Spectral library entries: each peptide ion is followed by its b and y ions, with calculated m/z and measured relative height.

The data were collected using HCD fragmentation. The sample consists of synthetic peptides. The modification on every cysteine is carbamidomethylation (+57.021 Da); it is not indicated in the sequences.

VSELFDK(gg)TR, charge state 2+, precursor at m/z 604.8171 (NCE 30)
175.119(7) (y1)
187.108(19) (b2)
276.167(10) (y2)
316.150(20) (b3)
390.704(7) (y5(2+))
429.234(7) (b4)
447.246(9) (y6(2+))
511.767(4) (y7(2+))
518.305(15) (y3)
555.283(7) (y8(2+))
576.303(7) (b5)
633.331(53) (y4)
780.400(100) (y5)
893.484(46) (y6)
1022.527(24) (y7)
1109.559(23) (y8)

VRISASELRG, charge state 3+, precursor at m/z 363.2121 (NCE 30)
228.650(4) (b4(2+))
232.140(11) (y2)
256.177(26) (b2)
281.153(5) (y5(2+))
345.224(100) (y3)
369.261(11) (b3)
456.293(33) (b4)
474.267(50) (y4)
494.780(6) (y9(2+))
527.330(39) (b5)
561.299(57) (y5)
614.362(8) (b6)
632.336(7) (y6)

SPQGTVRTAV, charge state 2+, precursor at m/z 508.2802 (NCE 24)
118.086(6) (y1)
185.092(32) (b2)
189.123(4) (y2)
290.171(3) (y3)
313.151(11) (b3)
363.698(2) (b7(2+))
370.172(9) (b4)
414.222(7) (b8(2+))
416.238(43) (y8(2+))
446.272(15) (y4)
449.741(58) (b9(2+))
464.764(100) (y9(2+))
471.220(8) (b5)
545.341(17) (y5)
570.288(3) (b6)
646.388(15) (y6)
703.410(78) (y7)
726.389(4) (b7)
827.437(3) (b8)
831.468(36) (y8)
898.474(4) (b9)

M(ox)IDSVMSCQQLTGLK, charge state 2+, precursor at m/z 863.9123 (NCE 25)
147.113(12) (y1)
261.127(36) (b2)
317.218(20) (y3)
376.154(38) (b3)
418.266(24) (y4)
463.186(17) (b4)
531.350(14) (y5)
562.254(15) (b5)
659.409(12) (y6)
693.295(12) (b6)
787.467(6) (y7)
947.498(18) (y8)
1034.530(74) (y9)
1165.570(100) (y10)
1264.639(18) (y11)
1309.558(4) (b11)
1351.671(20) (y12)
1466.698(35) (y13)

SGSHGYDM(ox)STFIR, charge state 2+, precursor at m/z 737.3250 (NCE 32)
145.061(7) (b2)
175.119(76) (y1)
232.093(5) (b3)
288.203(9) (y2)
369.152(79) (b4)
426.173(52) (b5)
435.271(12) (y3)
536.319(14) (y4)
589.237(29) (b6)
621.782(100) (y10(2+))
623.351(19) (y5)
665.298(29) (y11(2+))
693.809(12) (y12(2+))
704.263(34) (b7)
770.387(26) (y6)
851.299(3) (b8)
885.413(21) (y7)
1048.477(28) (y8)
1105.498(98) (y9)
1242.557(5) (y10)
1299.531(3) (b12)

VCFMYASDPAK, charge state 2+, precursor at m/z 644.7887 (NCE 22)
147.113(2) (y1)
260.106(62) (b2)
315.203(12) (y3)
407.175(21) (b3)
430.230(4) (y4)
515.239(2) (y9(2+))
517.262(10) (y5)
538.215(7) (b4)
588.299(20) (y6)
595.254(29) (y10(2+))
701.279(5) (b5)
751.362(33) (y7)
772.316(3) (b6)
882.403(33) (y8)
974.375(4) (b8)
1029.471(100) (y9)
1189.502(7) (y10)

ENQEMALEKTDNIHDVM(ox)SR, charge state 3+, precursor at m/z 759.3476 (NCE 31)
175.119(21) (y1)
244.093(25) (b2)
262.151(18) (y2)
372.151(32) (b3)
380.674(46) (y6(2+))
409.186(18) (y3)
437.216(11) (y7(2+))
494.237(25) (y8(2+))
501.194(32) (b4)
508.255(50) (y4)
551.751(11) (y9(2+))
602.275(39) (y10(2+))
623.282(71) (y5)
632.234(7) (b5)
666.322(61) (y11(2+))
702.309(7) (b12(2+))
730.844(61) (y12(2+))
760.341(100) (y6)
787.386(71) (y13(2+))
816.356(7) (b7)
822.904(89) (y14(2+))
873.425(11) (y7)
888.424(71) (y15(2+))
934.428(7) (b16(2+))
945.398(11) (b8)
952.946(54) (y16(2+))
987.468(25) (y8)
1007.946(7) (b17(2+))
1016.975(11) (y17(2+))
1102.495(21) (y9)
1203.542(25) (y10)
1289.568(7) (b11)

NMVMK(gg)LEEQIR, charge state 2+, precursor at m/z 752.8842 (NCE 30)
175.119(18) (y1)
246.091(73) (b2)
288.203(8) (y2)
345.159(73) (b3)
416.262(13) (y3)
476.200(6) (b4)
515.288(16) (y7(2+))
545.304(24) (y4)
580.808(33) (y8(2+))
630.342(29) (y9(2+))
674.347(51) (y5)
695.863(25) (y10(2+))
718.337(8) (b5)
787.431(83) (y6)
831.422(4) (b6)
960.464(3) (b7)
1029.569(60) (y7)
1160.609(100) (y8)
1217.565(2) (b9)
1259.678(39) (y9)
1390.718(1) (y10)